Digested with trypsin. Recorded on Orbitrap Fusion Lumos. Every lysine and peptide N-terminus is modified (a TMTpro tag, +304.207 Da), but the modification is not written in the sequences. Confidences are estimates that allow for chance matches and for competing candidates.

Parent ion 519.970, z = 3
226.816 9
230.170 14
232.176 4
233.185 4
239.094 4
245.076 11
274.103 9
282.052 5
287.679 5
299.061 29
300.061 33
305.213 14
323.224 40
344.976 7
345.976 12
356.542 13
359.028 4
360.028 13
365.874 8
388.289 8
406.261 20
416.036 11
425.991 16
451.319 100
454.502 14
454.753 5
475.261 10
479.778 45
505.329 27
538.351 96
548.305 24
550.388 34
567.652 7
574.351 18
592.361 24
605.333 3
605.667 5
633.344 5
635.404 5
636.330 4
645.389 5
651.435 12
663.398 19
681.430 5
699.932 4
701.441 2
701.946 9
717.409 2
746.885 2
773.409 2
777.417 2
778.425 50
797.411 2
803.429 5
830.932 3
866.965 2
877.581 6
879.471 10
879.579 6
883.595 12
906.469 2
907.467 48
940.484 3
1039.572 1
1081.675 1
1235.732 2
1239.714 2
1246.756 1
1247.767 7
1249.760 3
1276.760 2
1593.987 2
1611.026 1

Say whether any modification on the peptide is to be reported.
No, nothing to report.

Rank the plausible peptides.
TVSADELSK
Confidence in the match: almost certain

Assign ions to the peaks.
245.076 = DE internal | 274.103 = SAD internal | 305.213 = whole tag | 406.261 = b1 | 451.319 = y1 | 475.261 = y6-NH3++ | 505.329 = b2 | 538.351 = y2 | 574.351 = b3-H2O | 592.361 = b3 | 635.404 = a4 | 645.389 = b4-H2O | 651.435 = y3 | 663.398 = b4 | 778.425 = b5 | 879.471 = a6 | 907.467 = b6

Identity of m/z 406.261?
m/z 406.261 is identified as b1, representing the first residue (T), charge 1+.

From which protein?
YusX protein (yusX, Q6MHE7), residues 485 to 493.

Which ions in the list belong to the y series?
y1, y2 and y3.